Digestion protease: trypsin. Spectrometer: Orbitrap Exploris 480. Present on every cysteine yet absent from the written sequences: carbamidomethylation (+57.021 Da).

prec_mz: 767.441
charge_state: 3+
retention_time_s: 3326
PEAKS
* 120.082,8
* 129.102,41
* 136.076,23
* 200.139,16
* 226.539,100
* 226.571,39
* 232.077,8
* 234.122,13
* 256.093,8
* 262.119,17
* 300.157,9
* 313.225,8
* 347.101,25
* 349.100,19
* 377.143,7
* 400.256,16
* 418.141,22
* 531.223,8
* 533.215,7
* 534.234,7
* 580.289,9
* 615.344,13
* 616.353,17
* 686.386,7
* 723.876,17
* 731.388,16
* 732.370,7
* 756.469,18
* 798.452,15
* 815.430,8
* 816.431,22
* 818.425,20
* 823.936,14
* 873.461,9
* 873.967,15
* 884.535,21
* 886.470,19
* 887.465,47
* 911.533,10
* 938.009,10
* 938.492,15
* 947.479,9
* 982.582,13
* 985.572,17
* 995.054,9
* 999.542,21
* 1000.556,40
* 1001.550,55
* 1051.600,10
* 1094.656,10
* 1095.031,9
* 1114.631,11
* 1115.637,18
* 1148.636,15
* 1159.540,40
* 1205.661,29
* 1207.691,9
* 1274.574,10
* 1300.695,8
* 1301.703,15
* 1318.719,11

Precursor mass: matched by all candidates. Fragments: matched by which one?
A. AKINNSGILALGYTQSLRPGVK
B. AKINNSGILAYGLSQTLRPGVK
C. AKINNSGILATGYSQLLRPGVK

Result: A, AKINNSGILALGYTQSLRPGVK. Matched ions (b and y): 13 for A, 9 for B and 8 for C.

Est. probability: 0.99
Labelled peaks: 129.102 y1-H2O; 136.076 Y immonium; 200.139 b2; 313.225 b3; 400.256 y4; 686.386 y13-H2O++; 756.469 y7; 798.452 b8; 816.431 b16++; 884.535 y8; 911.533 b9; 982.582 b10; 985.572 y9; 999.542 b19++; 1148.636 y10; 1205.661 y11; 1301.703 y12-NH3
Likely co-fragmented peptide: NFDPDESPSGMLAR [z=2] - 262.119 b2; 377.143 b3; 731.388 y7; 1159.540 y11; 1274.574 y12